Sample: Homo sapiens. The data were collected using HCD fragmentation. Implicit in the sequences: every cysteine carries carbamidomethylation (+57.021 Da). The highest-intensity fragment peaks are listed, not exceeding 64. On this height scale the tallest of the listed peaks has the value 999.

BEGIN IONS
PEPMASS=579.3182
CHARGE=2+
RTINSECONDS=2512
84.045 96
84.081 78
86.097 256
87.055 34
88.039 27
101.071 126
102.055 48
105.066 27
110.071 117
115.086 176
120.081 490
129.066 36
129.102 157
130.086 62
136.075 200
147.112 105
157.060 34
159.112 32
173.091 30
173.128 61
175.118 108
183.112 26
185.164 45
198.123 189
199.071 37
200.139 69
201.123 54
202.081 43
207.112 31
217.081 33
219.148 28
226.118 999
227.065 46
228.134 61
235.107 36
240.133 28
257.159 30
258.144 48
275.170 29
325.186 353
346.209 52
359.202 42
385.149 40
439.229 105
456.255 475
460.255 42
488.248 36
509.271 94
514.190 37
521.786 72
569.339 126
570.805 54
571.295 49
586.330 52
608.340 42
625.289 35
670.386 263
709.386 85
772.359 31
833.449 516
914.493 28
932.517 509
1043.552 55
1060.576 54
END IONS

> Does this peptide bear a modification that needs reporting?
None.

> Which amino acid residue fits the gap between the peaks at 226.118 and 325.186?
The spacing of 99.068 matches valine (V), whose residue mass is 99.068.

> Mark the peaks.
84.045: immonium Q-NH3, 86.097: immonium L/I, 101.071: immonium Q, 136.075: immonium Y, 175.118: y1, 198.123: a2, 200.139: internal-QV-CO, 226.118: b2, 228.134: internal-QV, 325.186: b3, 359.202: y3, 439.229: y4-NH3, 456.255: y4, 460.255: a4, 488.248: b4, 521.786: y9-H2O++, 569.339: y5, 570.805: prec-NH3++, 670.386: y6, 833.449: y7, 932.517: y8, 1043.552: y9-NH3, 1060.576: y9

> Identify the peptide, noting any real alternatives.
PQVYTLPPSR, 99%

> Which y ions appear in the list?
y1, y3, y4, y5, y6, y7, y8 and y9.